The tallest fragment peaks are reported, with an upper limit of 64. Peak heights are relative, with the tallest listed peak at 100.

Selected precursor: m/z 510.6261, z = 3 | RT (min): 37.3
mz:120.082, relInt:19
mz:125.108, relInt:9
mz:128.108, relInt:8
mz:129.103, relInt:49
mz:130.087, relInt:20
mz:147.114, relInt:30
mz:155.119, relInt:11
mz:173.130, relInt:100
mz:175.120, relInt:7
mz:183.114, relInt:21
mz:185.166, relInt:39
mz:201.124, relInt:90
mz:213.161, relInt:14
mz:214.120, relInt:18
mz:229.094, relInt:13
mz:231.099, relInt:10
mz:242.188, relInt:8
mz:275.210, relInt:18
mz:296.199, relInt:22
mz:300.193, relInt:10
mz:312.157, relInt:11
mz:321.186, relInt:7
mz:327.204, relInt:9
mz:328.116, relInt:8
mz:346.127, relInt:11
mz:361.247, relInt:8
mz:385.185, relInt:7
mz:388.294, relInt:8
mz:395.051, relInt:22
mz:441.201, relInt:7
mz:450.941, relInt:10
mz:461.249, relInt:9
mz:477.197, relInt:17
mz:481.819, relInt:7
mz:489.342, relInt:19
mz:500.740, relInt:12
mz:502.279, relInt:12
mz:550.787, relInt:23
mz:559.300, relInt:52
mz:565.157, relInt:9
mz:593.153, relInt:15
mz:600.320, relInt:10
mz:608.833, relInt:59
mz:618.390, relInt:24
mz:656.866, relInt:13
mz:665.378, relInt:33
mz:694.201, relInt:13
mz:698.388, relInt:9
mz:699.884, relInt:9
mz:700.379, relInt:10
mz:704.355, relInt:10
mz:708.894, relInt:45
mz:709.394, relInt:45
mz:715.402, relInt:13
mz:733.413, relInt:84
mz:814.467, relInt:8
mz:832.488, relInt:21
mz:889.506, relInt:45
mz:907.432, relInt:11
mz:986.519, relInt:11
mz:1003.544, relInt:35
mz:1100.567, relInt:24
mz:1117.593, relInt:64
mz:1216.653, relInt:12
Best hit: LSLVNNGVDETLKK, almost certain, 99%
Modified residues: none; Molecular formula: C66H116N18O23; Monoisotopic mass: 1528.8461 Da; Explained intensity: 84%; Bond coverage: 13 of 13; Source protein: 55 kDa erythrocyte membrane protein (MPP1, Q00013); Taxon: Homo sapiens; Neutral mass: 1528.856 Da; Order not fixed by the main ion series: none
Fragment annotation: 129.103 y1-H2O, 130.087 y1-NH3, 147.114 y1, 173.130 a2, 183.114 b2-H2O, 185.166 internal LV-CO, 201.124 b2, 213.161 internal LV, 214.120 internal VN, 229.094 internal NN, 231.099 internal ET, 242.188 internal LK, 275.210 y2, 296.199 b3-H2O, 300.193 internal SLV, 327.204 internal LVN, 328.116 internal DET-H2O, 346.127 internal DET, 385.185 internal VNNG, 388.294 y3, 489.342 y4, 502.279 y9^2, 550.787 y10-NH3^2, 559.300 y10^2, 600.320 y11-NH3^2, 608.833 y11^2, 618.390 y5, 656.866 y12-NH3^2, 665.378 y12^2, 698.388 b7, 699.884 y13-H2O^2, 700.379 y13-NH3^2, 708.894 y13^2, 709.394 y13^2 iso1, 715.402 y6-H2O, 733.413 y6, 814.467 y7-H2O, 832.488 y7, 889.506 y8, 986.519 y9-NH3, 1003.544 y9, 1100.567 y10-NH3, 1117.593 y10, 1216.653 y11

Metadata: Sample organism: Homo sapiens. The data were collected using HCD fragmentation.